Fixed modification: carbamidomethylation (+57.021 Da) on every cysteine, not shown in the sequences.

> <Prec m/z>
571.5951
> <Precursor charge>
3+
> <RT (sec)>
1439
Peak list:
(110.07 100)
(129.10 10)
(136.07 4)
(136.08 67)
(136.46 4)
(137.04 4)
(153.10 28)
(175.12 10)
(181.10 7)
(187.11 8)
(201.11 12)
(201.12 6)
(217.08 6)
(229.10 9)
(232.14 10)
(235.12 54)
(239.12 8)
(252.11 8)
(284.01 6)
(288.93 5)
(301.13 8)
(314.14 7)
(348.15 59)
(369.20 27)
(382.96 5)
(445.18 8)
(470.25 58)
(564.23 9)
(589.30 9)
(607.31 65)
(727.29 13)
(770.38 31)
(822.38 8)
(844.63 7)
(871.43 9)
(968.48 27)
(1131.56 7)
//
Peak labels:
175.12	y1
232.14	y2
369.20	y3
470.25	y4
607.31	y5
770.38	y6
871.43	y7
968.48	y8
1131.56	y9
235.12	b2
589.30	y5-H2O
348.15	b3-H2O
564.23	b5-H2O
727.29	b6-H2O
201.11	internal PM-CO
217.08	internal SE
229.10	internal PM
239.12	internal HT
301.13	internal YH
445.18	internal PMSE
110.07	imm(H)
136.08	imm(Y)
Putative peptide: HPMSEYPTYHTHGR, probability 0.99
Mods: none
Formula: C75H105N23O22S
Calculated monoisotopic mass: 1711.7525 Da
Explained intensity: 84%
Bond coverage: 10 of 13
Protein match: Mucin-1 (MUC1, P15941)
Observed mass: 1711.763 Da

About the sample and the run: organism=Homo sapiens. The peptide ions were fragmented by HCD.